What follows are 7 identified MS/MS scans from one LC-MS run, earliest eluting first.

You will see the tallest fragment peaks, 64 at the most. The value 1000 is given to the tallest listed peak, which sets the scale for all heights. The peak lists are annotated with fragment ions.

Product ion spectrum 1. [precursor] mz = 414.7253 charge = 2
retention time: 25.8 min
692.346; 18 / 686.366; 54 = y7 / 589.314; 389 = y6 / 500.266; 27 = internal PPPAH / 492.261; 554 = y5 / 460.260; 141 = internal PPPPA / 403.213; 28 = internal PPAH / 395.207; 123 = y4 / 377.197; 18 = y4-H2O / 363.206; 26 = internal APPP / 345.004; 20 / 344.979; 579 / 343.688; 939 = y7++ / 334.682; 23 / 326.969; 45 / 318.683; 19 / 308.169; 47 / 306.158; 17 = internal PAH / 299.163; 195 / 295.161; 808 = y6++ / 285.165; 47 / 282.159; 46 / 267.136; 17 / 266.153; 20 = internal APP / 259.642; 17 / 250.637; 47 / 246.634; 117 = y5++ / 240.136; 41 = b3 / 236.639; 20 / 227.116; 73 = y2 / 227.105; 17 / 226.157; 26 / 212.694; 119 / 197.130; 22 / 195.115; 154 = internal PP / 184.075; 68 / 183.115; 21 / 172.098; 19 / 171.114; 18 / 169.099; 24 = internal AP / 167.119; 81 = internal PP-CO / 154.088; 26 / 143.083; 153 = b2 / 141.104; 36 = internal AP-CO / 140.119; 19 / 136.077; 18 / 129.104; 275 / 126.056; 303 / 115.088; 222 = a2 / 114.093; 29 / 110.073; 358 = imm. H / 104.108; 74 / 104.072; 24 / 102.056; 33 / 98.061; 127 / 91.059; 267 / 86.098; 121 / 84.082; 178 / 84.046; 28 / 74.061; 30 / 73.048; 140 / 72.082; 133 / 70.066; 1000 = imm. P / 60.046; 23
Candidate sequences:
1) AAPPPPAHA [confident]
Precursor mass error: +8.5 ppm

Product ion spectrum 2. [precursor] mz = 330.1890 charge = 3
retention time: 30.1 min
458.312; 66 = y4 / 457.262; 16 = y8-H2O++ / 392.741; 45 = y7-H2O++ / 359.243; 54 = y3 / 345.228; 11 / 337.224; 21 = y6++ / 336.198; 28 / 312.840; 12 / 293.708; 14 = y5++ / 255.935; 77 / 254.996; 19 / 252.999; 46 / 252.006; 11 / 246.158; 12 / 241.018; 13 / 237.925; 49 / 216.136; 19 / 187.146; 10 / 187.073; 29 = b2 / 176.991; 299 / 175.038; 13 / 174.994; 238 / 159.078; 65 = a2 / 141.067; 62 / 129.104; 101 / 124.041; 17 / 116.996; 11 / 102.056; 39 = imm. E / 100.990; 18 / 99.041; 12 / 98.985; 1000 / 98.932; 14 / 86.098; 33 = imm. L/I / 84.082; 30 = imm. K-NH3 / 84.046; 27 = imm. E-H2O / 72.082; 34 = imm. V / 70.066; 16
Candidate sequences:
1) GEESKVARL [probable]
Precursor mass error: +10.4 ppm

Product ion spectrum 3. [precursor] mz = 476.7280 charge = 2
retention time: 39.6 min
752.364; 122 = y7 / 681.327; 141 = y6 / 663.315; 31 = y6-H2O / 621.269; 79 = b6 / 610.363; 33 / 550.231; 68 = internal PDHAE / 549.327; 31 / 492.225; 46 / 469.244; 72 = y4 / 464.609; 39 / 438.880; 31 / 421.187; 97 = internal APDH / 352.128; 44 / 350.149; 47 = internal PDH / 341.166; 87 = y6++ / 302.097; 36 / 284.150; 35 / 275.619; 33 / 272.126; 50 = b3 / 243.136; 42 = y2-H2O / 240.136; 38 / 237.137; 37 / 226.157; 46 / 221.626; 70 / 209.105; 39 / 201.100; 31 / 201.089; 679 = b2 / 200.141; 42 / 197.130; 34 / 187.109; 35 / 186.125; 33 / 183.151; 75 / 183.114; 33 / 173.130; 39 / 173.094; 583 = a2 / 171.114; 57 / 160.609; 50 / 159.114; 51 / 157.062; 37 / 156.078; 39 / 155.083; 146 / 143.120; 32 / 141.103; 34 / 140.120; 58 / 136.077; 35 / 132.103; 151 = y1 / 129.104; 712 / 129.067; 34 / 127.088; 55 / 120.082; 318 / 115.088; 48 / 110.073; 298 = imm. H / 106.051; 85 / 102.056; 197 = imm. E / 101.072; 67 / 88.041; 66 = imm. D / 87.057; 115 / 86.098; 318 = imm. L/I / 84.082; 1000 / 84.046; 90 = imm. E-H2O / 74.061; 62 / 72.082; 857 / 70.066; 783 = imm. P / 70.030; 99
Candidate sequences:
1) AEAPDHAEL [confident]
Precursor mass error: +12.2 ppm

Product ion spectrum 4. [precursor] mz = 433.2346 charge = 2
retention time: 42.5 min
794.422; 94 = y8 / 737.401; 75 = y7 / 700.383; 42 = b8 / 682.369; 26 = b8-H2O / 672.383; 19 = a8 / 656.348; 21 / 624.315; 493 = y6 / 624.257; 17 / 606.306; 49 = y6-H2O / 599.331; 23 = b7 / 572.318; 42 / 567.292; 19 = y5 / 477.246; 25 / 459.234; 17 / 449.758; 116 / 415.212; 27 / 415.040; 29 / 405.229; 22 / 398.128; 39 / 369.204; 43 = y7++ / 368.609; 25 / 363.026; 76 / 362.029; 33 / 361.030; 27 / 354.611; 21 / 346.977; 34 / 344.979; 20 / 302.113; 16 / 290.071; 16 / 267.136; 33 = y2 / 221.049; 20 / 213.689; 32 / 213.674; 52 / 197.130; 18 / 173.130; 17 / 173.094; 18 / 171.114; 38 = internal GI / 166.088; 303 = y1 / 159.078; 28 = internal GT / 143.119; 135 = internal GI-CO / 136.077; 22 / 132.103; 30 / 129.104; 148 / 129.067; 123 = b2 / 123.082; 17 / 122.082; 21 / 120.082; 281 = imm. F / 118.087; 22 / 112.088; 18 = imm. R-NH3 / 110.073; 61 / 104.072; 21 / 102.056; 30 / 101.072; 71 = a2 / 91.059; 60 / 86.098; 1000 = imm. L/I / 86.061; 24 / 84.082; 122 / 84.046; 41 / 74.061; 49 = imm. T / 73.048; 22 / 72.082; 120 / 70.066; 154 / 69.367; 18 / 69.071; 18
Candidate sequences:
1) AGIGRSGTF [confident]
Precursor mass error: +10.7 ppm

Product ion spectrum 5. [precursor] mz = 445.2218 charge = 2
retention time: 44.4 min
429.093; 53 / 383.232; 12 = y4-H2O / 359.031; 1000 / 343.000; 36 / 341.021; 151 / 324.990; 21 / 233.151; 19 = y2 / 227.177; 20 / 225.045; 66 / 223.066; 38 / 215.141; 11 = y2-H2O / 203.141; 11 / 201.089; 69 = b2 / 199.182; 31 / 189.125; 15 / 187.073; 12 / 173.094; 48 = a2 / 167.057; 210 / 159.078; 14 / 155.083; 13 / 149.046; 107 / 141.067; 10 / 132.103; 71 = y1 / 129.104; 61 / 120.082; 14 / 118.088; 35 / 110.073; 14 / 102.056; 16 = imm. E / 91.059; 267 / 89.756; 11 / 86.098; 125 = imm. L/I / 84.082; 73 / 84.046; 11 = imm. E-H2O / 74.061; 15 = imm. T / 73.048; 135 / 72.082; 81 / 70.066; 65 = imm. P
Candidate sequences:
1) AESSNPATL [probable]
Precursor mass error: +11.4 ppm

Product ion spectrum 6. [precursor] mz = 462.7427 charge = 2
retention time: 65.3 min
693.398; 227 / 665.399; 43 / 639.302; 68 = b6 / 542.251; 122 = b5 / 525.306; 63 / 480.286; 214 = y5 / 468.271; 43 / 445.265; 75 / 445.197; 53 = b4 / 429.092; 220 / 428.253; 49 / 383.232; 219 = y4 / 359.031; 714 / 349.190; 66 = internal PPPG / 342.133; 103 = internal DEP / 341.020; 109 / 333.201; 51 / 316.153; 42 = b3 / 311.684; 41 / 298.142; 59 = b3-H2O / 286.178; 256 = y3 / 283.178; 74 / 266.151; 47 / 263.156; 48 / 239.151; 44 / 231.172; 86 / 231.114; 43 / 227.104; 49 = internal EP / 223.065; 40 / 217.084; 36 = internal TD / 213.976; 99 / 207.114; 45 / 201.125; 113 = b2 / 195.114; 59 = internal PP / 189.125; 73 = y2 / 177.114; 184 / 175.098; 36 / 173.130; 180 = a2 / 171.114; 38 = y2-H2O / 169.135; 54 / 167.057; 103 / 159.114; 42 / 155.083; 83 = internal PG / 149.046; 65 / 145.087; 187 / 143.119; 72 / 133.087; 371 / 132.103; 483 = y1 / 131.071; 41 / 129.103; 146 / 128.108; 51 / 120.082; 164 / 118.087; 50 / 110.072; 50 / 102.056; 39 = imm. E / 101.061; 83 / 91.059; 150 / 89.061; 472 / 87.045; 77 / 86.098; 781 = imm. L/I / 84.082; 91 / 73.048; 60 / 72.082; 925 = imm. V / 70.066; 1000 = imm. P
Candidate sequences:
1) VTDEPPPGL [confident]
Precursor mass error: +11.7 ppm

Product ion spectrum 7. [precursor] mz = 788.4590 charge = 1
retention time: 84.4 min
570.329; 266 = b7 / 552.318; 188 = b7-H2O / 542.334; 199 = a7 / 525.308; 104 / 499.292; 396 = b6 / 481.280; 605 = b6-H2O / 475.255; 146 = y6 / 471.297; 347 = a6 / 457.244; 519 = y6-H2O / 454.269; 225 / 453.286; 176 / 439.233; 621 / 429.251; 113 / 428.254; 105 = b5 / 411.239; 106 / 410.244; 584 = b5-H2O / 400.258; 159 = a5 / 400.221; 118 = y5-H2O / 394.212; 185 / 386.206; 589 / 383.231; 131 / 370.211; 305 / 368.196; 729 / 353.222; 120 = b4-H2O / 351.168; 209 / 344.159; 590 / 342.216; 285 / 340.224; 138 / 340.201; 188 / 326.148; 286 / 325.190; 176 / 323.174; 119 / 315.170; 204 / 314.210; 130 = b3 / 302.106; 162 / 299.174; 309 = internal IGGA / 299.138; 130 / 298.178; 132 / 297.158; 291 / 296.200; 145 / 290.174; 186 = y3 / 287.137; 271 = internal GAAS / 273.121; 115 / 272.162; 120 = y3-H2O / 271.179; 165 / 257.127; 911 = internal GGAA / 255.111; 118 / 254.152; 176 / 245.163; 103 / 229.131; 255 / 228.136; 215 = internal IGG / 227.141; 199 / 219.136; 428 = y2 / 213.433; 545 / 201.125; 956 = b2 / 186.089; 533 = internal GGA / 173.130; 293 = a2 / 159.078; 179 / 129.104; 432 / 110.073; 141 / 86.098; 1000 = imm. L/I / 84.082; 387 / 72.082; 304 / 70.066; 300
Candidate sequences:
1) SLIGGAASL [confident]
Precursor mass error: +9.8 ppm

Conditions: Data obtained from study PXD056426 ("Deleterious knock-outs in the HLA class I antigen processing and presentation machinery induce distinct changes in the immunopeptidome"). organism=Homo sapiens. Experimental condition: strain: HAP1; material: cultured cells; extract: HLA class I immunopeptides (W6/32 immunoprecipitation). There was no protease digestion in this experiment. MS instrument: Q Exactive HF | fragmentation: HCD.